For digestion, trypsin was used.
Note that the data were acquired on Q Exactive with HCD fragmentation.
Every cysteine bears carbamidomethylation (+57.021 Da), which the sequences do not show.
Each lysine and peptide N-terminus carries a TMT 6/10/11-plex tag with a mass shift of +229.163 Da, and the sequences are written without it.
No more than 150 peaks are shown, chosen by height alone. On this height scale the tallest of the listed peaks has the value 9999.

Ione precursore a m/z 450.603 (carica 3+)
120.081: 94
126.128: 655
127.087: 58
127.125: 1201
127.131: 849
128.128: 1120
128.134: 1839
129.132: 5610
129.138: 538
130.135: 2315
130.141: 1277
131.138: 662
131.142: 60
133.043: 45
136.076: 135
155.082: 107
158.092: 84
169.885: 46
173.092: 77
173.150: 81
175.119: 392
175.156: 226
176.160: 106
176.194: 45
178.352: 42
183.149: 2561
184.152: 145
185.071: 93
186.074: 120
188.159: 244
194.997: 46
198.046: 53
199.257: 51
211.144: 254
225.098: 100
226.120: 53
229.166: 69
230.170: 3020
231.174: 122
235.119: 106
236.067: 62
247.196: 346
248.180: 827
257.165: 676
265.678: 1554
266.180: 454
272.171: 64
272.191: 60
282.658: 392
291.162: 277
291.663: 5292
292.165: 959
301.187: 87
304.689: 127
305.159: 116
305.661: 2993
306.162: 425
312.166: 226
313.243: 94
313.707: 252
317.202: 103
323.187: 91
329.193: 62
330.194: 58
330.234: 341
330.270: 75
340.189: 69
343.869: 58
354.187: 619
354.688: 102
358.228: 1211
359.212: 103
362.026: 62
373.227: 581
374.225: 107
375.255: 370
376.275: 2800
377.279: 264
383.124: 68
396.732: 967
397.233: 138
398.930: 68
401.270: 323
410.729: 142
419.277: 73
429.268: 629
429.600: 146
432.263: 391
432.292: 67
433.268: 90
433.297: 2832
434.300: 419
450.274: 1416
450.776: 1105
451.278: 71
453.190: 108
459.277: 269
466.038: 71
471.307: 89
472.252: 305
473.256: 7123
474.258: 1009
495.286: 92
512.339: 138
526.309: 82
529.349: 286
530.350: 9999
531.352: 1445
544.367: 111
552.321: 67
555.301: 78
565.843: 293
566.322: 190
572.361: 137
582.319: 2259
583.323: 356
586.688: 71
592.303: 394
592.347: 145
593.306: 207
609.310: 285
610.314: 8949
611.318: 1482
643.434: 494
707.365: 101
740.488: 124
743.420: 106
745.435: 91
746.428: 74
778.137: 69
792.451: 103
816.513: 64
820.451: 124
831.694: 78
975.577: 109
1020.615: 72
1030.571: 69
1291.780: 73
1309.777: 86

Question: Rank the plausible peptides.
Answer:
  QDHPLPGK (near certain, 99%)

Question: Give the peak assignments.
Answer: 126.128 [reporter] | 127.087 [internal PG-CO] | 127.125 [reporter] | 127.131 [reporter] | 128.128 [reporter] | 128.134 [reporter] | 129.132 [reporter] | 129.138 [reporter] | 130.135 [reporter] | 130.141 [reporter] | 131.138 [reporter] | 131.142 [reporter] | 155.082 [internal PG] | 183.149 [internal PL-CO] | 184.152 [internal PL-CO M+1] | 211.144 [internal PL] | 230.170 [whole tag] | 231.174 [whole tag M+1] | 235.119 [internal HP] | 257.165 [y3-NH3^2] | 265.678 [y3^2] | 266.180 [y3^2 M+1] | 305.661 [b3^2] | 306.162 [b3^2 M+1] | 313.707 [y4-NH3^2] | 330.234 [a1] | 354.187 [b4^2] | 354.688 [b4^2 M+1] | 358.228 [b1] | 376.275 [y1] | 377.279 [y1 M+1] | 410.729 [b5^2] | 433.297 [y2] | 434.300 [y2 M+1] | 473.256 [b2] | 474.258 [b2 M+1] | 512.339 [y3-H2O] | 530.350 [y3] | 531.352 [y3 M+1] | 582.319 [a3] | 583.323 [a3 M+1] | 592.303 [b3-H2O] | 593.306 [b3-H2O M+1] | 610.314 [b3] | 611.318 [b3 M+1] | 643.434 [y4] | 707.365 [b4] | 740.488 [y5] | 792.451 [a5] | 820.451 [b5]

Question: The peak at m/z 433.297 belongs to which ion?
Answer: The annotation at m/z 433.297 is y2, which stands for the last 2 residues (GK), charge 1+.

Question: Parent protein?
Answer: Anoctamin-1 (ANO1, Q5XXA6), residues 97 to 104.